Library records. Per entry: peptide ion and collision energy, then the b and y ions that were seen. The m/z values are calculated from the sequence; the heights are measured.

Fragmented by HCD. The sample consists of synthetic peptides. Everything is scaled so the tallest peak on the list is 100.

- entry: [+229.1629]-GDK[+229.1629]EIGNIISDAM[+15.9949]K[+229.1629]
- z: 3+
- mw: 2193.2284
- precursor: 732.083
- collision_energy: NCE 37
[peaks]
287.192|1.0 b1
297.678|1.0 y3 2+
376.276|16.0 y1
380.242|2.0 b3 2+
402.219|13.0 b2
444.763|20.0 b4 2+
501.305|9.0 b5 2+
523.311|3.0 y2
529.816|10.0 b6 2+
586.837|100.0 b7 2+
594.348|7.0 y3
643.379|47.0 b8 2+
699.922|22.0 b9 2+
709.375|3.0 y4
743.438|4.0 b10 2+
796.407|9.0 y5
800.951|19.0 b11 2+
836.470|5.0 b12 2+
888.519|2.0 b4
909.491|4.0 y6
1001.603|2.0 b5
1058.625|2.0 b6
1172.668|4.0 b7
1193.640|1.0 y9
1285.752|1.0 b8

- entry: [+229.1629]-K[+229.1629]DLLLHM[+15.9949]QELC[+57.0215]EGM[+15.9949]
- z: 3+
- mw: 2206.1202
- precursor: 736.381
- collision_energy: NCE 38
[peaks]
166.053|82.0 y1
223.075|56.0 y2
294.218|4.0 b1 2+
351.731|47.0 b2 2+
352.117|3.0 y3
408.273|23.0 b3 2+
464.815|56.0 b4 2+
512.148|6.0 y4
521.357|100.0 b5 2+
587.428|11.0 b1
589.887|83.0 b6 2+
663.404|16.0 b7 2+
702.455|28.0 b2
727.434|10.0 b8 2+
791.955|12.0 b9 2+
815.539|15.0 b3
928.623|24.0 b4
1041.707|30.0 b5
1178.766|4.0 b6

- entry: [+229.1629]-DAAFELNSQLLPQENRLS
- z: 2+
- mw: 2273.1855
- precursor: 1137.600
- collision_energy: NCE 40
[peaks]
345.197|100.0 b1
375.235|7.0 y3
416.234|73.0 b2
487.271|90.0 b3
489.278|35.0 y4
618.321|7.0 y5
634.340|51.0 b4
746.379|4.0 y6
763.382|82.0 b5
843.432|61.0 y7
876.466|29.0 b6
956.516|16.0 y8
990.509|16.0 b7
1028.537|3.0 b16 2+
1069.600|10.0 y9
1077.541|11.0 b8
1197.659|6.0 y10
1205.600|15.0 b9
1284.691|9.0 y11
1318.684|12.0 b10
1398.734|10.0 y12
1431.768|5.0 b11
1511.818|9.0 y13
1640.860|5.0 y14
1787.929|4.0 y15
1858.966|2.0 y16
1930.003|5.0 y17

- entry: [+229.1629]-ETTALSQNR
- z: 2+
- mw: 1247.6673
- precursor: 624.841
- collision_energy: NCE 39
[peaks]
175.119|100.0 y1
289.162|5.0 y2
359.213|28.0 b1
417.220|3.0 y3
460.260|9.0 b2
504.252|6.0 y4
561.308|15.0 b3
617.337|8.0 y5
632.345|47.0 b4
688.374|9.0 y6
745.429|29.0 b5
789.421|9.0 y7
832.461|16.0 b6
890.469|21.0 y8
960.520|2.0 b7

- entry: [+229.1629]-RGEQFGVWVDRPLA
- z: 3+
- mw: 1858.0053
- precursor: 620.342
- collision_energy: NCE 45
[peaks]
193.639|11.0 b1 2+
203.139|12.0 y2
222.150|6.0 b2 2+
286.671|60.0 b3 2+
300.192|47.0 y3
350.701|49.0 b4 2+
386.271|15.0 b1
424.235|27.0 b5 2+
443.293|4.0 b2
452.746|100.0 b6 2+
456.293|71.0 y4
502.280|46.0 b7 2+
571.320|29.0 y5
572.335|59.0 b3
595.319|19.0 b8 2+
644.854|2.0 b9 2+
670.388|49.0 y6
700.394|18.0 b4
702.367|12.0 b10 2+
847.462|8.0 b5
856.468|40.0 y7
904.484|33.0 b6
955.536|6.0 y8
1003.552|16.0 b7
1012.557|10.0 y9
1159.626|3.0 y10
1189.632|2.0 b8
1403.727|1.0 b10

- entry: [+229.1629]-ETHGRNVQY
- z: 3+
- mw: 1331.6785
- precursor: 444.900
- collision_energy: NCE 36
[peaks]
182.081|35.0 y1
299.163|10.0 b3 2+
359.213|38.0 b1
405.725|27.0 b5 2+
460.260|33.0 b2
462.746|100.0 b6 2+
512.280|28.0 b7 2+
576.310|15.0 b8 2+
597.319|8.0 b3
654.341|4.0 b4
736.374|13.0 y6

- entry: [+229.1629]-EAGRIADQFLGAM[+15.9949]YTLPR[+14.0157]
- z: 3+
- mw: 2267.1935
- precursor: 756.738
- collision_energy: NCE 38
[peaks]
189.135|8.0 y1
286.187|8.0 y2
322.190|7.0 b4 2+
359.213|5.0 b1
399.271|7.0 y3
414.250|2.0 b6 2+
430.250|2.0 b2
471.764|100.0 b7 2+
487.271|2.0 b3
500.319|6.0 y4
535.793|13.0 b8 2+
609.327|14.0 b9 2+
663.382|9.0 y5
665.869|14.0 b10 2+
694.380|18.0 b11 2+
729.899|28.0 b12 2+
756.457|13.0 b5
803.416|8.0 b13 2+
881.455|5.0 y7
884.948|3.0 b14 2+
935.472|3.0 b15 2+
938.476|5.0 y8
942.521|4.0 b7
992.014|1.0 b16 2+
1051.560|2.0 y9
1070.579|1.0 b8
1217.648|2.0 b9
1326.688|1.0 y11